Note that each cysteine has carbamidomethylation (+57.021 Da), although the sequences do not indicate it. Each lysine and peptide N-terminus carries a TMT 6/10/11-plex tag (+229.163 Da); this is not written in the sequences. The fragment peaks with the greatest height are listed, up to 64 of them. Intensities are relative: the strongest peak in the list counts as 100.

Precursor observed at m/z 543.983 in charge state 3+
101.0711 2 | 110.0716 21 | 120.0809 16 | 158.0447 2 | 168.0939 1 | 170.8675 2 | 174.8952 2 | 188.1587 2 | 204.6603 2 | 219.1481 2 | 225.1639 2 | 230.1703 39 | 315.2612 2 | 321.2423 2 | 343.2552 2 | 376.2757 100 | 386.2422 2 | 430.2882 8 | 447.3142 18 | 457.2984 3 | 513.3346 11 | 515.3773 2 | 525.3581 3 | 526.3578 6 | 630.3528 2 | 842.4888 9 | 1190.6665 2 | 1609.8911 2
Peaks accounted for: y1 (376.2757) | y2 (513.3346) | b1 (343.2552) | b2 (430.2882) | b6 (842.4888) | b3-H2O (525.3581) | a1 (315.2612) | a3 (515.3773) | Imm-Q (101.0711) | Imm-H (110.0716) | Imm-F (120.0809) | whole tag (230.1703)
Interpretation: ISLPSDFQHK
How sure: confident
Other candidates: none found
PTMs: only the fixed ones | Chemical formula: C69[13C]8H122N16[15N]2O20 | Theoretical neutral mass: 1628.9292 Da | Intensity explained: 81% | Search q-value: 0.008

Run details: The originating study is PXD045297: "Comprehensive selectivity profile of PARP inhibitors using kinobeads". The sample material stems from Homo sapiens. Experimental condition: material: lysate mix of HEK293, K-562, HepG2 cells and placenta; method: kinobeads pull-down, TMT labelled. Digest: trypsin.